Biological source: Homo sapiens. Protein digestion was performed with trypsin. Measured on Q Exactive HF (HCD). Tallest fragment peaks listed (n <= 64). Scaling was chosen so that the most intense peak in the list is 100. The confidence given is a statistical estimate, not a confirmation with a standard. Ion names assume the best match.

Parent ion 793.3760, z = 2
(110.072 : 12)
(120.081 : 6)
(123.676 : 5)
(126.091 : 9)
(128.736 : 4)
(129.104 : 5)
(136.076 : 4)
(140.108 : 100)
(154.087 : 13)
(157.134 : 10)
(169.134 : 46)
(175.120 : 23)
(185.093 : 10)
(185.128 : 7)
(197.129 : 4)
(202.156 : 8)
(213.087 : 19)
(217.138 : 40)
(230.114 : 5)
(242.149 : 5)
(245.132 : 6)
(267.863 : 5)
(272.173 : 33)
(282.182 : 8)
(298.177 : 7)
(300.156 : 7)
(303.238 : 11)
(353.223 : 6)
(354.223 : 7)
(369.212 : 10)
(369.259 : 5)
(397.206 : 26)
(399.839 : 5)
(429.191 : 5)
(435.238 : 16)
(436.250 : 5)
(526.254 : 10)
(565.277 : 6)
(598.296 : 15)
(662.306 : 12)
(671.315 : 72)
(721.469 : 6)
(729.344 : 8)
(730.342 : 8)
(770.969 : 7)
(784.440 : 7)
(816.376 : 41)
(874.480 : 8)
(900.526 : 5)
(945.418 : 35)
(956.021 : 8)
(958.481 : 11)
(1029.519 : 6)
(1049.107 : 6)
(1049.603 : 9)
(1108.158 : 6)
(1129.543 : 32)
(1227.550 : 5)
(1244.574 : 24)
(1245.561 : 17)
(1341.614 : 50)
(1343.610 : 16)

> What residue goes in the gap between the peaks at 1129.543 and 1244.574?
The residue mass of aspartate (D) is 115.027, which matches the gap of 115.031.

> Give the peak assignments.
175.120 y(1) | 272.173 y(2) | 435.238 y(3) | 598.296 y(4) | 729.344 y(5) | 816.376 y(6) | 945.418 y(7) | 1129.543 y(8) | 565.277 y(8)++ | 1244.574 y(9) | 1341.614 y(10) | 671.315 y(10)++ | 245.132 b(2) | 1227.550 y(9)-NH3 | 662.306 y(10)-H2O++ | 217.138 a(2) | 185.093 internal PD-CO | 213.087 internal PD | 300.156 internal DK[Propionyl] | 526.254 internal PDK[Propionyl]E | 136.076 immonium Y

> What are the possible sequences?
LMPDK[Propionyl]ESMYYPR
ID confidence: fairly high, 90%

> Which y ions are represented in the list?
y1, y2, y3, y4, y5, y6, y7, y8, y9 and y10.

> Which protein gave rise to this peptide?
Ganglioside-induced differentiation-associated protein 1 (GDAP1, Q8TB36), residues 109 to 120.

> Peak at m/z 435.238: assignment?
The ion y(3) accounts for m/z 435.238: the last 3 residues (YPR), charge 1+.

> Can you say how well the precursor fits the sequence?
A theoretical m/z of 793.3731 puts the error at +3.7 ppm.